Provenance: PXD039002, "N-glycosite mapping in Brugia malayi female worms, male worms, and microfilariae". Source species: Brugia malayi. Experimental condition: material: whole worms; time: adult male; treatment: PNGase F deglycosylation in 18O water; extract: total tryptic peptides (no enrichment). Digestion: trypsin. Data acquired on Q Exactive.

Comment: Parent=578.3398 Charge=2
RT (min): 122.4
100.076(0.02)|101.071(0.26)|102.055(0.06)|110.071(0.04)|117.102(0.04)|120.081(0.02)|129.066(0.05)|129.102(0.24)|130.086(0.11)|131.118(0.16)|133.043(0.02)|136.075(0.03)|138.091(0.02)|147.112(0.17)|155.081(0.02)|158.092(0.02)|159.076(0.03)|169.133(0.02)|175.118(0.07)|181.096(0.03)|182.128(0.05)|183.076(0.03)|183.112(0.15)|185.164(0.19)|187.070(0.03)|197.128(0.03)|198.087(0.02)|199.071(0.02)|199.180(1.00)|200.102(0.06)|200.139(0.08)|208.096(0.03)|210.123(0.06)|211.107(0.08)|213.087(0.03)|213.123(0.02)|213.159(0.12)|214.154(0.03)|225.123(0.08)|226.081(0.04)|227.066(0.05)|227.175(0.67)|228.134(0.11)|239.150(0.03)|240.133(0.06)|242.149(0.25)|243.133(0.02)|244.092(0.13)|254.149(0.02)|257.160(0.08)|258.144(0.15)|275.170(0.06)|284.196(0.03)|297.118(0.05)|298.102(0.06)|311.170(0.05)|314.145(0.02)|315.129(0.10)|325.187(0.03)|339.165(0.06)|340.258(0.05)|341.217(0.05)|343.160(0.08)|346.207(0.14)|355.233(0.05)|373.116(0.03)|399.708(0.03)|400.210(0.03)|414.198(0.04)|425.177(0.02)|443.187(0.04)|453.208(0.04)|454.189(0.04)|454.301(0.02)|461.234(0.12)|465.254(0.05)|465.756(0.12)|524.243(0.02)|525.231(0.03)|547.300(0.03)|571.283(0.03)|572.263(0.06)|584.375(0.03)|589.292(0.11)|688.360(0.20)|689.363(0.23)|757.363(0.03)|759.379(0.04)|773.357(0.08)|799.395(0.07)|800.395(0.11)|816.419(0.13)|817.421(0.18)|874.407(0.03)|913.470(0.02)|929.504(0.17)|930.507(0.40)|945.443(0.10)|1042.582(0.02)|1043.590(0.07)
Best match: ILLQVQDAQK - 99%
Mass error: -0.8 ppm
Matched intensity: 49%
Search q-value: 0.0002
Protein's organism: Brugia malayi
Residues whose order the peaks leave open: none
Peaks accounted for:
  101.07 Imm-Q
  129.10 y1-H2O
  130.09 y1-NH3
  147.11 y1
  199.18 a2
  227.18 b2
  257.16 y2-H2O
  258.14 y2-NH3
  275.17 y2
  315.13 internal QDA
  340.26 b3
  341.22 internal LQV
  343.16 internal VQD
  346.21 y3
  355.23 internal LLQ
  399.71 y7-H2O²⁺
  414.20 internal VQDA
  443.19 internal QDAQ
  454.30 internal LLQV
  461.23 y4
  465.25 y8²⁺
  571.28 y5-H2O
  572.26 y5-NH3
  589.29 y5
  688.36 y6
  799.40 y7-NH3
  816.42 y7
  929.50 y8
  1042.58 y9